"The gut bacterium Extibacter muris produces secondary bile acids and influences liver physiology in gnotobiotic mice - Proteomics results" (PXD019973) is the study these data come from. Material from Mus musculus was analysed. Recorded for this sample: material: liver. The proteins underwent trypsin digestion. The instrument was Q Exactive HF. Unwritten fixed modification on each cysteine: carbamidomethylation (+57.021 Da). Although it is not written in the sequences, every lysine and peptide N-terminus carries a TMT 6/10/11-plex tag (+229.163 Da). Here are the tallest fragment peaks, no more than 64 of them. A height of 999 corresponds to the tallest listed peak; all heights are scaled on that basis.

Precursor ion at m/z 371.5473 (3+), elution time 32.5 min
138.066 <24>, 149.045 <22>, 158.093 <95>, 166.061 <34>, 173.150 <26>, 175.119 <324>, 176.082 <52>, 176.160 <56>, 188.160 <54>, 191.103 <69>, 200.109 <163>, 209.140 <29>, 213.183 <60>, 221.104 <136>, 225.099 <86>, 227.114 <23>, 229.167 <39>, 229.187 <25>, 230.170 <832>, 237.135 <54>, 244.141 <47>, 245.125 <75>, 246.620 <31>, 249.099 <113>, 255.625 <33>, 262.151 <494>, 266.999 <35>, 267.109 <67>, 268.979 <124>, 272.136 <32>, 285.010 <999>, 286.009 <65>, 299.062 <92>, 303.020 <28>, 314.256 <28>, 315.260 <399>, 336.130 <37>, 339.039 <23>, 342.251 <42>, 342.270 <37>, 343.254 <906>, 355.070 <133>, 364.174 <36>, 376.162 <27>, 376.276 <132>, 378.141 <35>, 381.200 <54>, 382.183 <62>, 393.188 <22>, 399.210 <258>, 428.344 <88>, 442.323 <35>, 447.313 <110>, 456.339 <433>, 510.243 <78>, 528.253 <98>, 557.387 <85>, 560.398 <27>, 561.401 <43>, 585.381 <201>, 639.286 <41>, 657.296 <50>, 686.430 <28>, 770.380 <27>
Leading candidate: LLEEHSR (confidence 99%)
Modifications: only the fixed ones; Elemental formula: C45[13C]4H82N13[15N]O15; Mass error: +1.1 ppm; Cleavages seen: 6 of 6; Observed mass: 1111.620 Da
Fragment annotation: 175.12 [y1]; 262.15 [y2]; 399.21 [y3]; 200.11 [y3 2+]; 528.25 [y4]; 657.30 [y5]; 770.38 [y6]; 343.25 [b1]; 456.34 [b2]; 585.38 [b3]; 158.09 [y1-NH3]; 244.14 [y2-H2O]; 245.13 [y2-NH3]; 381.20 [y3-H2O]; 382.18 [y3-NH3]; 191.10 [y3-H2O 2+]; 510.24 [y4-H2O]; 255.63 [y4-H2O 2+]; 639.29 [y5-H2O]; 315.26 [a1]; 428.34 [a2]; 557.39 [a3]; 225.10 [internal HS]; 249.10 [internal EH-H2O]; 267.11 [internal EH]; 230.17 [cleaved tag]